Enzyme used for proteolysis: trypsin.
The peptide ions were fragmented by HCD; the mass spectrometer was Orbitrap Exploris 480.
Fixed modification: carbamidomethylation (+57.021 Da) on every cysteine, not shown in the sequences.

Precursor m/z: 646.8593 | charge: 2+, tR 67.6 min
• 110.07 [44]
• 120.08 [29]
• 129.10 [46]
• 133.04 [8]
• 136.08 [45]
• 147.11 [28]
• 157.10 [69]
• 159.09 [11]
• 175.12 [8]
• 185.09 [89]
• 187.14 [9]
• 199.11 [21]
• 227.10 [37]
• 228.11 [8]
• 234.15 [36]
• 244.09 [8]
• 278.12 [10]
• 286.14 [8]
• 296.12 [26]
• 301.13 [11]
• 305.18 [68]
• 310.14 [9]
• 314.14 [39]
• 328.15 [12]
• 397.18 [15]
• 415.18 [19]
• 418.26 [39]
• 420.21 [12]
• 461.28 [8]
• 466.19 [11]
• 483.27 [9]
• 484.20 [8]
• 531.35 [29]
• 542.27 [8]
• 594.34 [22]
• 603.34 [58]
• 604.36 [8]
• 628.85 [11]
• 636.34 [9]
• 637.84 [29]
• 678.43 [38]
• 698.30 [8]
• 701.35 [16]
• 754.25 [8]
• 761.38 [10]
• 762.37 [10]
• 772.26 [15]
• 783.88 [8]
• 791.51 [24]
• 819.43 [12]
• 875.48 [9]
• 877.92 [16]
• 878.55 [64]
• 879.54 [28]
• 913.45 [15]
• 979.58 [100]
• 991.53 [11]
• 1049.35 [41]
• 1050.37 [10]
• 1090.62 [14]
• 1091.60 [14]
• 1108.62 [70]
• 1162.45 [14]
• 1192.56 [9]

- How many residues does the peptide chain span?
  The peptide has 12 residues.

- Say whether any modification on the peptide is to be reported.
  None.

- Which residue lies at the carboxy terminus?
  Lysine, symbol K.

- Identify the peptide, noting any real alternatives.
  SPETSLFIIASK
P(correct): 0.99

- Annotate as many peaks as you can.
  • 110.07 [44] unassigned
• 120.08 [29] F immonium
• 129.10 [46] y1-18
• 133.04 [8] unassigned
• 136.08 [45] unassigned
• 147.11 [28] y1
• 157.10 [69] a2
• 159.09 [11] unassigned
• 175.12 [8] unassigned
• 185.09 [89] b2
• 187.14 [9] unassigned
• 199.11 [21] int(PE-28)
• 227.10 [37] int(PE)
• 228.11 [8] unassigned
• 234.15 [36] y2
• 244.09 [8] unassigned
• 278.12 [10] unassigned
• 286.14 [8] a3
• 296.12 [26] b3-18
• 301.13 [11] unassigned
• 305.18 [68] y3
• 310.14 [9] int(PET-18)
• 314.14 [39] b3
• 328.15 [12] int(PET)
• 397.18 [15] b4-18
• 415.18 [19] b4
• 418.26 [39] y4
• 420.21 [12] unassigned
• 461.28 [8] unassigned
• 466.19 [11] unassigned
• 483.27 [9] unassigned
• 484.20 [8] b5-18
• 531.35 [29] y5
• 542.27 [8] unassigned
• 594.34 [22] y11-18^2
• 603.34 [58] y11^2
• 604.36 [8] unassigned
• 628.85 [11] unassigned
• 636.34 [9] unassigned
• 637.84 [29] unassigned
• 678.43 [38] y6
• 698.30 [8] unassigned
• 701.35 [16] unassigned
• 754.25 [8] unassigned
• 761.38 [10] unassigned
• 762.37 [10] b7
• 772.26 [15] unassigned
• 783.88 [8] unassigned
• 791.51 [24] y7
• 819.43 [12] unassigned
• 875.48 [9] unassigned
• 877.92 [16] unassigned
• 878.55 [64] y8
• 879.54 [28] unassigned
• 913.45 [15] unassigned
• 979.58 [100] y9
• 991.53 [11] unassigned
• 1049.35 [41] unassigned
• 1050.37 [10] unassigned
• 1090.62 [14] y10-18
• 1091.60 [14] y10-17
• 1108.62 [70] y10
• 1162.45 [14] unassigned
• 1192.56 [9] unassigned

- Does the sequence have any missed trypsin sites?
  There are none.